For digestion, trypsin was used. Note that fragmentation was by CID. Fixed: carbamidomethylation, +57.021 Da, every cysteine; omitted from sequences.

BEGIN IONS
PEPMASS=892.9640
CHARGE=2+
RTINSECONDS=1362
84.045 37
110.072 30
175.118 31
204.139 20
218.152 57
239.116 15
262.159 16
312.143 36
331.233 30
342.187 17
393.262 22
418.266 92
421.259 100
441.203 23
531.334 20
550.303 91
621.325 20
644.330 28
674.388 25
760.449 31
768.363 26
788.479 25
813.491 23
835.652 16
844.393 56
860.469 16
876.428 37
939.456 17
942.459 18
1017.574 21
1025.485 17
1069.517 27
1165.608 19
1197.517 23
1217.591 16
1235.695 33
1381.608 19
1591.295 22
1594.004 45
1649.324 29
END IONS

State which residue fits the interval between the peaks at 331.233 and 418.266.
A gap of 87.033 fits serine (S), residue mass 87.032.

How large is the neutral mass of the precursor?
1783.913 Da, obtained as 2 × (m/z − 1.00728).

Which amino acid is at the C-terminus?
Lysine, symbol K.

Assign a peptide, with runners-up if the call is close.
VAIHEAM(ox)EQQTISIAK (0.99)

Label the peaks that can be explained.
immonium E-H2O 84.045 | immonium H 110.072 | y2 218.152 | y3 331.233 | a4 393.262 | y4 418.266 | b4 421.259 | b5 550.303 | b6 621.325 | y7 760.449 | b7 768.363 | y9 1017.574 | b9 1025.485

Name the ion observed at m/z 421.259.
Peak m/z 421.259 -> b4: the first 4 residues (VAIH), charge 1+.

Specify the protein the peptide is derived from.
DNA replication licensing factor MCM5 (MCM5, P33992), residues 456 to 471.